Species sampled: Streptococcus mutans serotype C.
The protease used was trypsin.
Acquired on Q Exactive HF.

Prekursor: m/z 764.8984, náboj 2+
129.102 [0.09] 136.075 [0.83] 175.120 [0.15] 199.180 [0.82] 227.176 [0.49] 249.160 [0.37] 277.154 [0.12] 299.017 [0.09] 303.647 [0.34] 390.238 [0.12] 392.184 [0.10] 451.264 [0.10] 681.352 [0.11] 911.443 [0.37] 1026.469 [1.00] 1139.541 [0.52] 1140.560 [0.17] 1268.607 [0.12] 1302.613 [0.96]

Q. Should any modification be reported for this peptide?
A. Negative.

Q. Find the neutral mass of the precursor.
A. Take the m/z, subtract 1.00728, multiply what remains by 2, and you get 1527.782 Da.

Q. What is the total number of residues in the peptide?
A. 12 residues in total.

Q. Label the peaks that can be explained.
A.
136.075  imm. Y
175.120  y1
199.180  a2
227.176  b2
249.160  internal IY-28
277.154  internal IY
390.238  b3
451.264  y3
681.352  y5
911.443  y7
1026.469  y8
1139.541  y9
1302.613  y10

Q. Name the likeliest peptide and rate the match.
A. LIYLDETTELYR
Est. probability: 99%

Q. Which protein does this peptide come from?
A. Glycosyltransferase family 2 protein (IGS65_003995, A0AAX1K577), residues 197 to 208; number of other genes with the same peptide: 2.

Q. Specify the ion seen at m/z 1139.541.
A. At m/z 1139.541: y9, corresponding to the last 9 residues (LDETTELYR), charge 1+.

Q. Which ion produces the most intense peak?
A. Identity of m/z 1026.469: y8 - the last 8 residues (DETTELYR), charge 1+.